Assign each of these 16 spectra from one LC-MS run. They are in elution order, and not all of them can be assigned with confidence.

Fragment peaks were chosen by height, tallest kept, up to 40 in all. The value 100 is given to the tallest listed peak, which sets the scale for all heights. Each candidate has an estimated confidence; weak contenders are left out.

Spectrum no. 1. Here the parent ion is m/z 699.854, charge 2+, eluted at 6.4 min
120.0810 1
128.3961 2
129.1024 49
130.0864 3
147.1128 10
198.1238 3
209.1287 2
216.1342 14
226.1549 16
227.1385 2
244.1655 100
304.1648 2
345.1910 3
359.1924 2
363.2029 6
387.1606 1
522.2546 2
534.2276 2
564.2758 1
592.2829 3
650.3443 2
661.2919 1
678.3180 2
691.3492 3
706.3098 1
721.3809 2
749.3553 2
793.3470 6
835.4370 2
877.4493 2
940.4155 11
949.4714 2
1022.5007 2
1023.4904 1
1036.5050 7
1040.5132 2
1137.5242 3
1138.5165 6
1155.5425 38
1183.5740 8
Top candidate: SKFSNNAKYDPK
Match confidence: 99%
Other possibilities: nothing close
Formula: C62H95N17O20
Organism: Homo sapiens
Neutral mass: 1397.693 Da
Peaks accounted for:
147.11 → y1+
244.17 → y2+
359.19 → y3+
522.25 → y4+
650.34 → y5+
721.38 → y6+
835.44 → y7+
949.47 → y8+
1036.51 → y9+
1183.57 → y10+
592.28 → y10++
216.13 → b2+
363.20 → b3+
564.28 → b5+
678.32 → b6+
749.36 → b7+
877.45 → b8+
1040.51 → b9+
1155.54 → b10+
129.10 → y1-H2O+
130.09 → y1-NH3+
226.15 → y2-H2O+
227.14 → y2-NH3+
198.12 → b2-H2O+
345.19 → b3-H2O+
661.29 → b6-NH3+
1022.50 → b9-H2O+
1023.49 → b9-NH3+
1137.52 → b10-H2O+
1138.52 → b10-NH3+
387.16 → internal-SNNA
120.08 → immonium F

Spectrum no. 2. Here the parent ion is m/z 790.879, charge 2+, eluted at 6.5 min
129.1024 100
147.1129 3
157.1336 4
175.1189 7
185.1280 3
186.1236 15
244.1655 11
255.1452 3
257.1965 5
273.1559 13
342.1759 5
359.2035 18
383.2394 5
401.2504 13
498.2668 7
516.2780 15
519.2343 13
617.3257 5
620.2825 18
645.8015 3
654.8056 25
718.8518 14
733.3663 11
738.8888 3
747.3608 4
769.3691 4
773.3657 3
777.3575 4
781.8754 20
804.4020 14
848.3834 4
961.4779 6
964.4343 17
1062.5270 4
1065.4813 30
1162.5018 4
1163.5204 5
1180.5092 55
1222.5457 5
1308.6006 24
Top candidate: SGKKDTC[+57.0215]ALTC[+57.0215]PSR
Match confidence: 99%
Other possibilities: nothing close
Formula: C62H109N21O23S2
Organism: Homo sapiens
Neutral mass: 1579.743 Da
Peaks accounted for:
175.12 → y1+
359.20 → y3+
519.23 → y4+
620.28 → y5+
733.37 → y6+
804.40 → y7+
964.43 → y8+
1065.48 → y9+
1180.51 → y10+
1308.60 → y11+
654.81 → y11++
718.85 → y12++
747.36 → y13++
273.16 → b3+
401.25 → b4+
516.28 → b5+
617.33 → b6+
777.36 → b7+
961.48 → b9+
1062.53 → b10+
1222.55 → b11+
342.18 → y3-NH3+
1162.50 → y10-H2O+
645.80 → y11-H2O++
255.15 → b3-H2O+
383.24 → b4-H2O+
498.27 → b5-H2O+
781.88 → prec-H2O++
157.13 → internal-AL-CO
185.13 → internal-AL
186.12 → internal-GK
257.20 → internal-KK

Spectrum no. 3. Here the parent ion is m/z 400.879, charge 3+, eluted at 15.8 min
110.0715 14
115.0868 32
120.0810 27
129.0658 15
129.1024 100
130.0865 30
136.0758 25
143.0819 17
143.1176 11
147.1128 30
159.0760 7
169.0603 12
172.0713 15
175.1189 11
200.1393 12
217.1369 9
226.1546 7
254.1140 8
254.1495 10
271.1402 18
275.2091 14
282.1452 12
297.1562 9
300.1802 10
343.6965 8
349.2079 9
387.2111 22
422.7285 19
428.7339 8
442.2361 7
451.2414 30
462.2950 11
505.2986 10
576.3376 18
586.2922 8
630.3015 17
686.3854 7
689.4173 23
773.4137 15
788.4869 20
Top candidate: EGLGASSHITTK
Match confidence: 99%
Other possibilities: nothing close
Formula: C50H85N15O19
Organism: Homo sapiens
Neutral mass: 1199.615 Da
Peaks accounted for:
147.11 → y1+
349.21 → y3+
462.30 → y4+
300.18 → y5++
686.39 → y6+
343.70 → y6++
773.41 → y7+
387.21 → y7++
422.73 → y8++
451.24 → y9++
129.10 → y1-H2O+
130.09 → y1-NH3+
442.24 → y9-H2O++
169.06 → b2-H2O+
282.15 → b3-H2O+
159.08 → a2+
110.07 → immonium H
Probable second peptide in the scan: AANGVVLATEKK [z=3] - b2+ 143.08, y2+ 275.21, y4+ 505.30, y5+ 576.34, y6+ 689.42, y7+ 788.49

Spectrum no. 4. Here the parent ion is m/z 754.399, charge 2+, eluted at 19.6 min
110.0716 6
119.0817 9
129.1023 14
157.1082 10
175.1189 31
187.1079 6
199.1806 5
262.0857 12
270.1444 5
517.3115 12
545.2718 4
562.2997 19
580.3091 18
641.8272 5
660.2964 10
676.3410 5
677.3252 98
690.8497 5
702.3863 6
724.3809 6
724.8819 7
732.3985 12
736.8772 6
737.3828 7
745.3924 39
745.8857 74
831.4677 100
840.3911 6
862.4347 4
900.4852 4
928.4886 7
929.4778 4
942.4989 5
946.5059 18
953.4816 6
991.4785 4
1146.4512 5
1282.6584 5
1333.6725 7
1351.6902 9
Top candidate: RYLESLGEEQRK
Match confidence: 60%
Other possibilities: nothing close
Neutral mass: 1506.783 Da
Peaks accounted for:
946.51 → y8+
1351.69 → y11+
676.34 → y11++
562.30 → b4+
129.10 → y1-H2O+
928.49 → y8-H2O+
929.48 → y8-NH3+
1333.67 → y11-H2O+
545.27 → b4-NH3+
745.39 → prec-H2O++
745.89 → prec-NH3++

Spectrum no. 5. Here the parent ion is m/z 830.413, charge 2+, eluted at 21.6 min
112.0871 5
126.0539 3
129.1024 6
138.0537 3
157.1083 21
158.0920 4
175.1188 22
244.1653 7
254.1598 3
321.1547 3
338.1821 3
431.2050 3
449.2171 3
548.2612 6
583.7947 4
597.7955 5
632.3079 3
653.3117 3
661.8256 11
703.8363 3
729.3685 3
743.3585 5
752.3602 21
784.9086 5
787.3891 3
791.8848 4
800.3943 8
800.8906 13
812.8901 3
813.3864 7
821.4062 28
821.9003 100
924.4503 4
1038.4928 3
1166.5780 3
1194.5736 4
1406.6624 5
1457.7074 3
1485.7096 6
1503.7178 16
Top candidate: RPPLC[+57.0215]YHNGVQYR
Match confidence: 99%
Other possibilities: nothing close
Formula: C73H110N24O19S
Organism: Homo sapiens
Neutral mass: 1658.811 Da
Peaks accounted for:
175.12 → y1+
338.18 → y2+
1406.66 → y11+
703.84 → y11++
1503.72 → y12+
752.36 → y12++
254.16 → b2+
787.39 → b6+
924.45 → b7+
1038.49 → b8+
548.26 → b9++
1194.57 → b10+
597.80 → b10++
661.83 → b11++
1485.71 → b12+
743.36 → b12++
157.11 → y1-H2O+
158.09 → y1-NH3+
321.15 → y2-NH3+
449.22 → y3-NH3+
653.31 → b11-NH3++
1457.71 → a12+
821.41 → prec-H2O++
821.90 → prec-NH3++
112.09 → immonium R-NH3

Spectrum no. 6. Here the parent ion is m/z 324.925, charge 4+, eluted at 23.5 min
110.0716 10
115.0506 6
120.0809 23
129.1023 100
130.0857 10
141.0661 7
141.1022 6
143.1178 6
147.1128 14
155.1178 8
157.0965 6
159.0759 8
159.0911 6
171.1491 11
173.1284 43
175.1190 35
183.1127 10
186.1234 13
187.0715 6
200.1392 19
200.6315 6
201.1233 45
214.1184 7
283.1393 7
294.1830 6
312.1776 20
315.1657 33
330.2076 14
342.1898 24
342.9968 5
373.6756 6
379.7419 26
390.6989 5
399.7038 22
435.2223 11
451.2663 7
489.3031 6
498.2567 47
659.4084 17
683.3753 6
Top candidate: TVNIADGKWHR
Match confidence: 99%
Other possibilities: nothing close
Formula: C57H89N19O16
Organism: Homo sapiens
Neutral mass: 1295.671 Da
Peaks accounted for:
175.12 → y1+
312.18 → y2+
498.26 → y3+
683.38 → y5+
342.19 → y5++
399.70 → y6++
435.22 → y7++
201.12 → b2+
315.17 → b3+
390.70 → y6-H2O++
183.11 → b2-H2O+
173.13 → a2+
159.08 → internal-AD-CO
186.12 → internal-GK
187.07 → internal-AD
214.12 → internal-VN
110.07 → immonium H
159.09 → immonium W

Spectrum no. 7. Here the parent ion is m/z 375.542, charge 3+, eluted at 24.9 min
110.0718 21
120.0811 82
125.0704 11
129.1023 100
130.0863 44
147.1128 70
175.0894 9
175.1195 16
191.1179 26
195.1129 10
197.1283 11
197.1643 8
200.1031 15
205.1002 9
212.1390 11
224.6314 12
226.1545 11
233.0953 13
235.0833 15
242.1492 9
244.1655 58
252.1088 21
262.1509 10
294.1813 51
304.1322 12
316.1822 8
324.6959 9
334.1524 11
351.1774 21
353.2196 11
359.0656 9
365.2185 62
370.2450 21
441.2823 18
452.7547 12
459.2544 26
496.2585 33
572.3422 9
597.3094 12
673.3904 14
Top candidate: KIQASTMAFK
Match confidence: 99%
Other possibilities: nothing close
Formula: C50H85N13O14S
Organism: Homo sapiens
Neutral mass: 1123.604 Da
Peaks accounted for:
147.11 → y1+
294.18 → y2+
365.22 → y3+
496.26 → y4+
597.31 → y5+
370.25 → b3+
441.28 → b4+
129.10 → y1-H2O+
130.09 → y1-NH3+
353.22 → b3-NH3+
212.14 → b4-H2O++
200.10 → internal-QA
205.10 → internal-TM-CO
233.10 → internal-TM
242.15 → internal-IQ
304.13 → internal-TMA
120.08 → immonium F
Probable second peptide in the scan: VNHVTLSQPK [z=3] - y2+ 244.17, b3+ 351.18, y4+ 459.25, y5+ 572.34, y6+ 673.39

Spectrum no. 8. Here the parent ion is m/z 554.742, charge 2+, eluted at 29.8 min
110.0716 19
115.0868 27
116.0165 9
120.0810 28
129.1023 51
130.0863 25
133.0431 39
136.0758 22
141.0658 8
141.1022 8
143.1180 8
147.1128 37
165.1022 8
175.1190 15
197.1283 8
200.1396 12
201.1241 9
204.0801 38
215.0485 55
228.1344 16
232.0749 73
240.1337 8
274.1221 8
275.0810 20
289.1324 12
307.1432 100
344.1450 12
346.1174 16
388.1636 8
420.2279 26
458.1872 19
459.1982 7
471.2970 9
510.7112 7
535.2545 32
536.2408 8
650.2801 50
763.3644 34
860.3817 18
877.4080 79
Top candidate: AC[+57.0215]NLDDIC[+57.0215]K
Match confidence: 99%
Other possibilities: nothing close
Formula: C43H73N13O17S2
Organism: Homo sapiens
Neutral mass: 1107.469 Da
Peaks accounted for:
147.11 → y1+
307.14 → y2+
420.23 → y3+
535.25 → y4+
650.28 → y5+
763.36 → y6+
877.41 → y7+
232.07 → b2+
346.12 → b3+
459.20 → b4+
129.10 → y1-H2O+
130.09 → y1-NH3+
289.13 → y2-H2O+
860.38 → y7-NH3+
510.71 → y8-NH3++
204.08 → a2+
200.14 → internal-NL-CO
228.13 → internal-NL
274.12 → internal-IC[+57.0215]
275.08 → internal-C[+57.0215]N
344.15 → internal-LDD
388.16 → internal-C[+57.0215]NL
458.19 → internal-NLDD
133.04 → immonium C(cam)

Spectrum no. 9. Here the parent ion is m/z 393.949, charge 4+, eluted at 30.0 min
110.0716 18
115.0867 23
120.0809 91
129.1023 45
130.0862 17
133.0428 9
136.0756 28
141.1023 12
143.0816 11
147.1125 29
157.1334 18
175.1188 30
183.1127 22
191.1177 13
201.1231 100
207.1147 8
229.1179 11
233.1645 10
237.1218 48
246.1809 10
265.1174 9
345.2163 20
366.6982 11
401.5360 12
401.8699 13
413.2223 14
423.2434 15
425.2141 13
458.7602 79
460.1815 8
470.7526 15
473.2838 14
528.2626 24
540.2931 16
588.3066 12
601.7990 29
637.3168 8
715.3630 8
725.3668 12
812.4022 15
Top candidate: DLAAFDKSHDQAVR
Match confidence: 99%
Other possibilities: nothing close
Formula: C67H105N21O23
Organism: Homo sapiens
Neutral mass: 1571.767 Da
Peaks accounted for:
175.12 → y1+
473.28 → y4+
588.31 → y5+
725.37 → y6+
812.40 → y7+
470.75 → y8++
528.26 → y9++
601.80 → y10++
401.54 → y10+++
637.32 → y11++
425.21 → y11+++
229.12 → b2+
201.12 → a2+
115.09 → internal-AA-CO
143.08 → internal-AA
110.07 → immonium H
120.08 → immonium F
401.87 → y10+++ isotope

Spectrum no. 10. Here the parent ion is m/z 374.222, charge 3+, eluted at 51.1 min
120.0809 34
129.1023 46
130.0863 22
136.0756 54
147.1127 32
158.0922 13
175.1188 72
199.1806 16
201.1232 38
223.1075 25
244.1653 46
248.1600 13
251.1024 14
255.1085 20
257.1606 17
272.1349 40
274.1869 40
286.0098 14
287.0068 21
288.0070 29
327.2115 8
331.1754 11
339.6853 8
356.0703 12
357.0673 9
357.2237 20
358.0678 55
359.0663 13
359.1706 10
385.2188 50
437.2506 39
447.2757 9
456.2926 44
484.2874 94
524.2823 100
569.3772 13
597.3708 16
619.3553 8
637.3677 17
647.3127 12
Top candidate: DRLVLSYVR
Match confidence: 99%
Other possibilities: nothing close
Formula: C50H85N15O14
Organism: Homo sapiens
Neutral mass: 1119.644 Da
Peaks accounted for:
175.12 → y1+
274.19 → y2+
437.25 → y3+
524.28 → y4+
637.37 → y5+
272.13 → b2+
385.22 → b3+
484.29 → b4+
597.37 → b5+
158.09 → y1-NH3+
257.16 → y2-NH3+
619.36 → y5-H2O+
255.11 → b2-NH3+
357.22 → a3+
456.29 → a4+
569.38 → a5+
201.12 → internal-LS
223.11 → internal-SY-CO
251.10 → internal-SY
136.08 → immonium Y

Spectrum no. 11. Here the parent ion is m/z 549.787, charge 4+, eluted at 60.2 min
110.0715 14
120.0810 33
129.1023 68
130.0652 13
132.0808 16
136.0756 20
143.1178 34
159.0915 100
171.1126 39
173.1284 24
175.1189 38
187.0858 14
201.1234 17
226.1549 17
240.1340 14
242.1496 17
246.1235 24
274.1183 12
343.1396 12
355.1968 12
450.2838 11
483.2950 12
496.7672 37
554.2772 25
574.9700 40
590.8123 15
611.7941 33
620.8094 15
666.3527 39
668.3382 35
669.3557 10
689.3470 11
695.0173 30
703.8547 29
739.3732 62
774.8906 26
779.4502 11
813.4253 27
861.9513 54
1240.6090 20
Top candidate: ISSWPKEKPGSWFSEFKR
Match confidence: 90%
Other possibilities: nothing close
Formula: C104H150N26O27
Organism: Homo sapiens
Neutral mass: 2195.119 Da
Peaks accounted for:
175.12 → y1+
450.28 → y3+
666.35 → y5+
813.43 → y6+
1240.61 → y10+
620.81 → y10++
861.95 → y14++
574.97 → y14+++
695.02 → y17+++
201.12 → b2+
173.13 → a2+
226.15 → internal-PK
246.12 → internal-SW-CO
274.12 → internal-SW
355.20 → internal-PKE
483.30 → internal-PKEK
120.08 → immonium F
159.09 → immonium W

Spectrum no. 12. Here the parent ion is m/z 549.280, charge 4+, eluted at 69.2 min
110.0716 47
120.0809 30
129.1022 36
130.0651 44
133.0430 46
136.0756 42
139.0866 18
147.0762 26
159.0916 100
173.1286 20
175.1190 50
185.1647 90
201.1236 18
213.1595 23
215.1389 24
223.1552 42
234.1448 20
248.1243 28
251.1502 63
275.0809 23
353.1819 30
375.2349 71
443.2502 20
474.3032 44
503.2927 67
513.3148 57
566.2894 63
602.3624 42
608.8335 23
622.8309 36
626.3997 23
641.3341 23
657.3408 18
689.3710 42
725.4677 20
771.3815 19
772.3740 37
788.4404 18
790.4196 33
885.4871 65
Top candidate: HLAC[+57.0215]LPREPGLC[+57.0215]TWQSLR
Match confidence: 90%
Other possibilities: nothing close
Formula: C95H152N30O26S2
Organism: Homo sapiens
Neutral mass: 2193.091 Da
Peaks accounted for:
175.12 → y1+
375.23 → y3+
503.29 → y4+
689.37 → y5+
790.42 → y6+
251.15 → b2+
566.29 → b10++
622.83 → b11++
223.16 → a2+
110.07 → immonium H
133.04 → immonium C(cam)
159.09 → immonium W

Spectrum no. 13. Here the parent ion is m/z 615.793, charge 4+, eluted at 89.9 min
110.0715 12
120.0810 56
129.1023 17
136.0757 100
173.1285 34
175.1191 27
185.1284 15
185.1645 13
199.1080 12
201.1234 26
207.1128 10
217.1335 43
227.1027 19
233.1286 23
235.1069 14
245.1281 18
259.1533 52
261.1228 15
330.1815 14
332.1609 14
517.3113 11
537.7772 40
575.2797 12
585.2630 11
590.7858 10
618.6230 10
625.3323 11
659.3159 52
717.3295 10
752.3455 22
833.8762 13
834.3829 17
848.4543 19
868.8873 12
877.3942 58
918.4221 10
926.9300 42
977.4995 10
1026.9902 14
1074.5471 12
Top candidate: YPFSIVSYADHFYHTDWRR
Match confidence: 99%
Other possibilities: nothing close
Formula: C117H154N30O30
Organism: Homo sapiens
Neutral mass: 2459.143 Da
Peaks accounted for:
175.12 → y1+
259.15 → y3++
245.13 → y5+++
590.79 → y8++
659.32 → y9++
752.35 → y11++
833.88 → y12++
877.39 → y13++
585.26 → y13+++
926.93 → y14++
1026.99 → y16++
261.12 → b2+
868.89 → y13-NH3++
918.42 → y14-NH3++
233.13 → a2+
173.13 → internal-SI-CO
201.12 → internal-SI
207.11 → internal-FS-CO
235.11 → internal-FS
332.16 → internal-PFS
110.07 → immonium H
120.08 → immonium F
136.08 → immonium Y
834.38 → y12++ isotope

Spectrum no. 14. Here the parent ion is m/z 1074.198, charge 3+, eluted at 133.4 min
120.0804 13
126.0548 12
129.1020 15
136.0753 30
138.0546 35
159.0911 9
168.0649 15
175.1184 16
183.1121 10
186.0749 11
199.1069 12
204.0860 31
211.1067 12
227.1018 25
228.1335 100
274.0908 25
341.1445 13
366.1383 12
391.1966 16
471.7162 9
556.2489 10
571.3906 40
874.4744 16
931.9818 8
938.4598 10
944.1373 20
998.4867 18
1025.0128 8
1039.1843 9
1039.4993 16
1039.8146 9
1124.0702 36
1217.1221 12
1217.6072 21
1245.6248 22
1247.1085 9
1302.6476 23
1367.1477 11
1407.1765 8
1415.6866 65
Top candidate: LNYPENGWTPGEDSYREWIQVDLGLLR
Match confidence: 90%
Other possibilities: nothing close
Formula: C146H214N38O45
Organism: Homo sapiens
Neutral mass: 3219.572 Da
Peaks accounted for:
175.12 → y1+
571.39 → y5+
874.47 → y14++
931.98 → y15++
1025.01 → y17++
1124.07 → y19++
1245.62 → y21++
1302.65 → y22++
1415.69 → y24++
998.49 → y25+++
228.13 → b2+
391.20 → b3+
1407.18 → y24-NH3++
211.11 → b2-NH3+
199.11 → internal-TP
227.10 → internal-PE
341.14 → internal-PEN
136.08 → immonium Y
159.09 → immonium W

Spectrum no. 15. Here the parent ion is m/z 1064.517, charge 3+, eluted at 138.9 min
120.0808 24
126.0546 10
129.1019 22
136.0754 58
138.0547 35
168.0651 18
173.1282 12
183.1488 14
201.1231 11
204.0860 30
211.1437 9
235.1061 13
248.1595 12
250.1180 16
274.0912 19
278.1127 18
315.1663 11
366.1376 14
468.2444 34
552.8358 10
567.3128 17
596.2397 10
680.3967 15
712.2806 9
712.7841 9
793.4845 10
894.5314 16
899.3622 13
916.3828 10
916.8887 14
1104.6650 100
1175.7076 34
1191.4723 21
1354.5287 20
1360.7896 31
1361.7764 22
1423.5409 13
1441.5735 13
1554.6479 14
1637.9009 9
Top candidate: DFADRFM[+15.9949]YEYSINYGQAPLTLLVGYTK
Match confidence: 99%
Other possibilities: nothing close
Formula: C148H215N33O44S
Organism: Bos taurus
Neutral mass: 3190.529 Da
Peaks accounted for:
248.16 → y2+
468.24 → y4+
567.31 → y5+
680.40 → y6+
793.48 → y7+
894.53 → y8+
1104.67 → y10+
552.84 → y10++
1175.71 → y11+
1360.79 → y13+
1637.90 → y15+
899.36 → b7+
1191.47 → b9+
596.24 → b9++
1354.53 → b10+
1441.57 → b11+
1554.65 → b12+
916.38 → b14++
129.10 → y1-H2O+
1423.54 → b11-H2O+
712.28 → b11-H2O++
712.78 → b11-NH3++
235.11 → a2+
173.13 → internal-SI-CO
183.15 → internal-PL-CO
201.12 → internal-SI
211.14 → internal-PL
250.12 → internal-NY-CO
278.11 → internal-NY
315.17 → internal-SIN
120.08 → immonium F
136.08 → immonium Y
916.89 → b14++ isotope

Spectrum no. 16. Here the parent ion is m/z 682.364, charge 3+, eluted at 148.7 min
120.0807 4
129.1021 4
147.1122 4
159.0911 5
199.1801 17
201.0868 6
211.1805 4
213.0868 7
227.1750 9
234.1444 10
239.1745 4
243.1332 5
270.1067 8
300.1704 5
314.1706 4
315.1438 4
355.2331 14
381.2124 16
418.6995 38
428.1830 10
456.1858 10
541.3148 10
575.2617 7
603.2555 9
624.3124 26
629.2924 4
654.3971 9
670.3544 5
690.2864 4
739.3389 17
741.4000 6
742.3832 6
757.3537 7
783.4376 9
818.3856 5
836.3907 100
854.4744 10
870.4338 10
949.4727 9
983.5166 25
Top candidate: IIQWLEAEIIPDGWFSK
Match confidence: 99%
Other possibilities: nothing close
Formula: C99H145N21O26
Organism: Homo sapiens
Neutral mass: 2044.070 Da
Peaks accounted for:
147.11 → y1+
234.14 → y2+
381.21 → y3+
624.31 → y5+
739.34 → y6+
836.39 → y7+
418.70 → y7++
949.47 → y8+
227.18 → b2+
355.23 → b3+
541.31 → b4+
654.40 → b5+
783.44 → b6+
854.47 → b7+
983.52 → b8+
129.10 → y1-H2O+
818.39 → y7-H2O+
199.18 → a2+
201.09 → internal-EA
213.09 → internal-PD
243.13 → internal-LE
270.11 → internal-PDG
300.17 → internal-WL
314.17 → internal-LEA
315.14 → internal-QW
456.19 → internal-PDGW
603.26 → internal-PDGWF
690.29 → internal-PDGWFS
120.08 → immonium F
159.09 → immonium W

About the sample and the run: The sample was sourced from Homo sapiens. Recorded for this sample: strain: LN308 glioblastoma cell line; material: conditioned medium (secretome); medium: serum-free DMEM; extract: ethanol-precipitated proteins, tryptic digest. The digestion used trypsin. These are HCD spectra acquired on Q Exactive.